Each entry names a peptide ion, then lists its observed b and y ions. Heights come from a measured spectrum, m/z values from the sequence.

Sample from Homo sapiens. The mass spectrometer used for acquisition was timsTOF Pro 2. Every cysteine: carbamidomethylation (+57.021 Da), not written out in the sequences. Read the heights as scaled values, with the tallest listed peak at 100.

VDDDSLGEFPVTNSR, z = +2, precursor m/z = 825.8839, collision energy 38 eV
<peaks>
330.130 Th, 31 "b3+"
376.194 Th, 6 "y3+"
445.157 Th, 35 "b4+"
477.242 Th, 34 "y4+"
532.189 Th, 27 "b5+"
576.310 Th, 19 "y5+"
645.273 Th, 11 "b6+"
673.363 Th, 100 "y6+"
702.294 Th, 42 "b7+"
820.431 Th, 27 "y7+"
831.337 Th, 28 "b8+"
949.474 Th, 46 "y8+"
978.405 Th, 5 "b9+"
1006.495 Th, 25 "y9+"
1075.458 Th, 11 "b10+"
1119.579 Th, 42 "y10+"
1206.611 Th, 35 "y11+"
1436.665 Th, 40 "y13+"
</peaks>

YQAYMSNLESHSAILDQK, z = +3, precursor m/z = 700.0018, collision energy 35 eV
<peaks>
275.171 Th, 51 "y2+"
292.129 Th, 100 "b2+"
363.166 Th, 31 "b3+"
390.198 Th, 51 "y3+"
503.282 Th, 51 "y4+"
616.366 Th, 29 "y5+"
620.830 Th, 43 "y11++"
657.270 Th, 41 "b5+"
677.852 Th, 36 "y12++"
687.404 Th, 29 "y6+"
706.301 Th, 13 "b12++"
721.368 Th, 54 "y13++"
774.436 Th, 5 "y7+"
786.888 Th, 58 "y14++"
858.345 Th, 34 "b7+"
868.420 Th, 34 "y15++"
903.938 Th, 50 "y16++"
911.495 Th, 21 "y8+"
912.417 Th, 21 "b16++"
967.967 Th, 14 "y17++"
998.527 Th, 15 "y9+"
1127.569 Th, 24 "y10+"
1240.653 Th, 26 "y11+"
1441.728 Th, 20 "y13+"
</peaks>

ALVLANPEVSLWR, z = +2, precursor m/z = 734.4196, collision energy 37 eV
<peaks>
284.197 Th, 35 "b3+"
361.198 Th, 49 "y2+"
397.281 Th, 49 "b4+"
468.318 Th, 69 "b5+"
474.282 Th, 31 "y3+"
561.314 Th, 86 "y4+"
660.383 Th, 52 "y5+"
789.425 Th, 54 "y6+"
886.478 Th, 100 "y7+"
907.525 Th, 32 "b9+"
1000.521 Th, 70 "y8+"
1071.558 Th, 37 "y9+"
1184.642 Th, 43 "y10+"
1283.711 Th, 53 "y11+"
</peaks>

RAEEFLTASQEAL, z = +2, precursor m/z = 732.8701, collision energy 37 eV
<peaks>
332.182 Th, 33 "y3+"
357.188 Th, 32 "b3+"
460.240 Th, 26 "y4+"
486.231 Th, 69 "b4+"
547.272 Th, 5 "y5+"
633.299 Th, 59 "b5+"
719.357 Th, 23 "y7+"
746.383 Th, 100 "b6+"
832.441 Th, 23 "y8+"
847.431 Th, 38 "b7+"
918.468 Th, 47 "b8+"
1005.500 Th, 27 "b9+"
1133.559 Th, 17 "b10+"
1262.601 Th, 27 "b11+"
1333.638 Th, 21 "b12+"
</peaks>

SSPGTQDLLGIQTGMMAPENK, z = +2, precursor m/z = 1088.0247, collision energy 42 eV
<peaks>
261.156 Th, 100 "y2+"
487.251 Th, 82 "y4+"
558.252 Th, 64 "b6+"
786.363 Th, 52 "b8+"
877.391 Th, 46 "y8+"
899.447 Th, 47 "b9+"
956.468 Th, 64 "b10+"
1069.552 Th, 68 "b11+"
1106.497 Th, 88 "y10+"
1219.581 Th, 22 "y11+"
1276.602 Th, 36 "y12+"
1617.761 Th, 41 "b16+"
</peaks>